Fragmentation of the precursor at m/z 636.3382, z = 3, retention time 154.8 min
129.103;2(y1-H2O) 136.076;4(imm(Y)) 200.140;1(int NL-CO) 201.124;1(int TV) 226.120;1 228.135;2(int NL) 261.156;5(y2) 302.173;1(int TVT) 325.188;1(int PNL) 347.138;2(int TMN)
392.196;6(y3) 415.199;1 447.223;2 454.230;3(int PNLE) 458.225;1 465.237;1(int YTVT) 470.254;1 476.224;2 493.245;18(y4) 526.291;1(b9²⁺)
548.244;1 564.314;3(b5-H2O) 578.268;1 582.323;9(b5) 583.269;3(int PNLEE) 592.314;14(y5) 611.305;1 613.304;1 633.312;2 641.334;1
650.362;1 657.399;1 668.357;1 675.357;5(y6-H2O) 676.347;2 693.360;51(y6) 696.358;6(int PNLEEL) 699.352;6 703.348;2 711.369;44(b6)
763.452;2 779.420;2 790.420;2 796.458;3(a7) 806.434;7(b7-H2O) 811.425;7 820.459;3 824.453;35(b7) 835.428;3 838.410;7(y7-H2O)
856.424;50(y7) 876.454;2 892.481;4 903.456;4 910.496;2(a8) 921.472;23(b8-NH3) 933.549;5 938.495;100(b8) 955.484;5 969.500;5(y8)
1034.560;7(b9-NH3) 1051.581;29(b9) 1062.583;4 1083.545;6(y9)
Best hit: KPNLEELNIYTVTMNK
Certainty: secure
Modifications: none
Molecular formula: C84H139N21O27S
Intensity explained: 86%
Cleavages seen: 10 of 15
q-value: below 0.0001
Protein's organism: Toxoplasma gondii
Precursor neutral mass: 1905.993 Da

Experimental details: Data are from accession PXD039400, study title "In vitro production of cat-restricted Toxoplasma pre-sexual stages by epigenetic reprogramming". Species listed for the study: Homo sapiens and Toxoplasma gondii RH. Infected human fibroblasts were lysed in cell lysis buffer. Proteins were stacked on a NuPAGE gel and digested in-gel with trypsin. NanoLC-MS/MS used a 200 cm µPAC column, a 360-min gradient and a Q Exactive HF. Sample details: strain: RH AP2XII-1 mAID / AP2XI-2 mAID; material: infected human foreskin fibroblast cells; genotype: AP2XII-1 and AP2XI-2 conditional double knockdown (auxin-inducible degron); treatment: indole-3-acetic acid (AP2 depletion); time: 48 h; medium: DMEM with 10% fetal bovine serum. enzyme=trypsin. The spectra were recorded on Q Exactive HF.